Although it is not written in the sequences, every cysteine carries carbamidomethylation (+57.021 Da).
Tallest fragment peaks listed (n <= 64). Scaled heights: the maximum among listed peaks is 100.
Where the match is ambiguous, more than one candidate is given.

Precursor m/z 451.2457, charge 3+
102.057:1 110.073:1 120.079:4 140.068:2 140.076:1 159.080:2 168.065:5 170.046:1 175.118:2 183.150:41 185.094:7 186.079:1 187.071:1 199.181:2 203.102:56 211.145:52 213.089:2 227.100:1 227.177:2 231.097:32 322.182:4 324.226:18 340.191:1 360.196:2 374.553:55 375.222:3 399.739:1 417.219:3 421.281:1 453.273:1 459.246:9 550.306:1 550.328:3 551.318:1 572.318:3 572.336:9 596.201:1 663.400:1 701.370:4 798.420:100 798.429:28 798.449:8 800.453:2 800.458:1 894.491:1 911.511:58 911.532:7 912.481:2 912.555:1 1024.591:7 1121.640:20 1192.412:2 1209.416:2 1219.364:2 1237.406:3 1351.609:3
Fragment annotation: 175.12 (y1); 322.18 (y2); 459.25 (y3); 572.34 (y4); 701.37 (y5); 798.43 (y6); 911.51 (y7); 1024.59 (y8); 1121.64 (y9); 374.55 (y9+++); 231.10 (b2); 894.49 (y7-NH3); 213.09 (b2-H2O); 203.10 (a2); 183.15 (int(PI-CO)); 199.18 (int(IL-CO)); 211.15 (int(PI)); 227.10 (int(EP)); 227.18 (int(IL)); 324.23 (int(PIL)); 421.28 (int(PILP)); 453.27 (int(EPIL)); 110.07 (imm. H); 120.08 (imm. F)
First choice: TEPILPEIHFR
Probability correct: 99%
Chemical formula: C63H98N16O17; Calculated monoisotopic mass: 1350.7296 Da; Precursor error: -10.6 ppm; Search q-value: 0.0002; Neutral mass: 1350.715 Da; Order not fixed by the main ion series: T1-E2

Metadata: The study's record names Pan troglodytes and Pongo pygmaeus. For digestion, trypsin was used. Data were collected on Orbitrap Fusion.